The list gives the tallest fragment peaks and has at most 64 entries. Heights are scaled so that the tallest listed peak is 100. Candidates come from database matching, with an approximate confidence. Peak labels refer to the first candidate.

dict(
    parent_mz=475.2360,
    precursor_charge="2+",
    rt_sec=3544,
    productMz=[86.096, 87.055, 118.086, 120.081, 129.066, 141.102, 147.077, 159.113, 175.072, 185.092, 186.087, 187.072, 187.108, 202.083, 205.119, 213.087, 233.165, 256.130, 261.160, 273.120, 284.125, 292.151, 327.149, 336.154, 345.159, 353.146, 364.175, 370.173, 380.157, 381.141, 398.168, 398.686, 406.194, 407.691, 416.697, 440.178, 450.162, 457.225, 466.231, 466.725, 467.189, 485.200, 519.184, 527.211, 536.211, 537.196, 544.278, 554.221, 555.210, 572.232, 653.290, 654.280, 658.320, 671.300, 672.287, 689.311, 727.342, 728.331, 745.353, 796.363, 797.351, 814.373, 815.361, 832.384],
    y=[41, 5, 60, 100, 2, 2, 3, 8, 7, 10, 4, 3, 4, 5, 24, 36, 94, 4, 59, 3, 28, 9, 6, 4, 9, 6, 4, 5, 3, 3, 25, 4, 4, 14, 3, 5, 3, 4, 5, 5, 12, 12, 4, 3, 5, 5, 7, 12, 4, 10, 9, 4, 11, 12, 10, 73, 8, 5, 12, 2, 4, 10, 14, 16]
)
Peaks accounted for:
y1 +V: 118.086
y2 +S: 205.119
y3 +S: 292.151
y4 +N: 406.194
y7 +PDA: 689.311
b2 +FL: 261.160
b5 +PDA: 544.278
b6 +N: 658.320
b7 +S: 745.353
b8 +S: 832.384
y2-H2O: 187.108
y7-H2O: 671.300
y7-NH3: 672.287
b7-H2O: 727.342
b7-NH3: 728.331
b8-H2O: 814.373
b8-NH3: 815.361
a2: 233.165
parent-H2O(2+): 466.231
parent-NH3(2+): 466.725
internal SS-CO: 147.077
internal SS: 175.072
internal PD-CO: 185.092
internal AN: 186.087
internal DA: 187.072
internal NS: 202.083
internal PD: 213.087
internal ANS: 273.120
internal PDA: 284.125
internal PDAN: 398.168
internal PDANS: 485.200
internal PDANSS: 572.232
Imm-L/I: 86.096
Imm-N: 87.055
Imm-F: 120.081
Candidate: FLPDANSSV
How sure: near certain, 99%
Could also be: none found
Elemental formula: C42H64N10O15
Mass error: +2.3 ppm
Intensity explained: 83%
Bonds covered: 5 of 8
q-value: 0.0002
From protein: Paired amphipathic helix protein Sin3a (SIN3A, Q96ST3)
Residues: 379-387
Neutral mass: 948.457 Da

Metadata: The specimen is from Homo sapiens. Recorded for this sample: run type: fraction series; strain: SK-N-MC expressing HLA-A*02:01; material: cells; health: Ewing sarcoma; treatment: interferon gamma; dose: 100 IU/mL; time: 24 h; extract: HLA class I peptides (bb7.2 immunoprecipitation); fraction: 4. The peptides were measured without protease digestion. Acquired on Orbitrap Fusion with HCD.